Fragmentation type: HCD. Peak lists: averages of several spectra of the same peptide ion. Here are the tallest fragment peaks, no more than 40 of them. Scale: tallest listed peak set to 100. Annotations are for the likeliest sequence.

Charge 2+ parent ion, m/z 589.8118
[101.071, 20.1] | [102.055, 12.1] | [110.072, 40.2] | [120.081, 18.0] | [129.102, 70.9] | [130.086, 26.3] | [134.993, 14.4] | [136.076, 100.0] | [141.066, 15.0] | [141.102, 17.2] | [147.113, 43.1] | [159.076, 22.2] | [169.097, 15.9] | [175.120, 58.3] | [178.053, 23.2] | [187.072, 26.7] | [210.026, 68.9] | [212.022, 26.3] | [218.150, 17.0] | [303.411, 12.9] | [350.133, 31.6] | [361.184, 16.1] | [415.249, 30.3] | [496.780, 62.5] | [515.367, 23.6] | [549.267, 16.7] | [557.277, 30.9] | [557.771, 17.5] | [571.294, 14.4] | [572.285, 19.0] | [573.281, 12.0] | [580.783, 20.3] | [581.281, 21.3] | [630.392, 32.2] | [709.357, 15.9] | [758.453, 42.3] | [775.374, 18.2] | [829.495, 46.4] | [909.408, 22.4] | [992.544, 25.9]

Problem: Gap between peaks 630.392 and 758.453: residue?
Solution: They sit 128.061 apart, and that matches glutamine (Q) (residue mass 128.059).

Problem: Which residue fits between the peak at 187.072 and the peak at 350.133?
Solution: They sit 163.061 apart, and that matches tyrosine (Y) (residue mass 163.063).

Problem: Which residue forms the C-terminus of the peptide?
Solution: Arginine (R)

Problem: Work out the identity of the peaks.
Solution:
y1 +R	175.120
y4 +KLV	515.367
y5 +D	630.392
y6 +Q	758.453
y7 +A	829.495
y7++	415.249
y8 +Y	992.544
y8++	496.780
b2 +GE	187.072
b3 +Y	350.133
a2	159.076
Imm-Q	101.071
Imm-E	102.055
Imm-Y	136.076

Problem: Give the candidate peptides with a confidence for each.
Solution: GEYAQDKLVR
Confidence in the match: 0.99

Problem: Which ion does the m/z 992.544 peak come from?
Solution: Assignment for m/z 992.544: y8, i.e. the last 8 residues (YAQDKLVR), charge 1+.